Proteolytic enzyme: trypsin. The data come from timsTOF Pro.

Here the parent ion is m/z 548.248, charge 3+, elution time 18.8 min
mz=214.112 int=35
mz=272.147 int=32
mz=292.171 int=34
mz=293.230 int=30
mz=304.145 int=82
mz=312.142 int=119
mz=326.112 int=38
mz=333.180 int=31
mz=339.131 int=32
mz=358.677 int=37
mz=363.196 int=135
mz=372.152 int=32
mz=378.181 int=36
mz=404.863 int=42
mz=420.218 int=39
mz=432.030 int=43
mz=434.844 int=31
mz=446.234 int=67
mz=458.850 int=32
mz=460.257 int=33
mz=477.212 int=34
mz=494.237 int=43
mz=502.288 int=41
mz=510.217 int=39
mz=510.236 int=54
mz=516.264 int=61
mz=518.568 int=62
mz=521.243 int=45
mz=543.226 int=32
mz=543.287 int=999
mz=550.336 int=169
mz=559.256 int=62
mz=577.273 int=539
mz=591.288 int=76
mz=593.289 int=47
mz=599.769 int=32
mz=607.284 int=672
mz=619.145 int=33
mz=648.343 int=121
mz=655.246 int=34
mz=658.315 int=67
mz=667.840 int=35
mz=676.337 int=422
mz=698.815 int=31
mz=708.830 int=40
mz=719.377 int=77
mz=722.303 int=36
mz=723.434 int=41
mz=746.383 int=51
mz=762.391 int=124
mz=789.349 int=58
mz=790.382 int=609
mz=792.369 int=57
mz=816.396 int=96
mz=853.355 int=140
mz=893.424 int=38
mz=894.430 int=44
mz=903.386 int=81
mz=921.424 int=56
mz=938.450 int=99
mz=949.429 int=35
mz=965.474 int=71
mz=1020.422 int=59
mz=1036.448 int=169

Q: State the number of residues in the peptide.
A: 13 amino acid residues.

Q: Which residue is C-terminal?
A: R = arginine.

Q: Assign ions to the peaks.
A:
* 363.196 = y3
* 510.236 = y4
* 607.284 = y5
* 304.145 = y5++
* 722.303 = y6
* 853.355 = y7
* 577.273 = b4
* 676.337 = b5
* 790.382 = b6
* 921.424 = b7
* 1036.448 = b8
* 446.234 = y4-CH4SO
* 543.287 = y5-CH4SO
* 272.147 = y5-CH4SO++
* 658.315 = y6-CH4SO
* 789.349 = y7-CH4SO
* 559.256 = b4-H2O
* 510.217 = b8-NH3++
* 292.171 = a2
* 648.343 = a5
* 762.391 = a6
* 893.424 = a7

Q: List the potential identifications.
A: YRQEVNMDPM[+15.9949]STR (very high)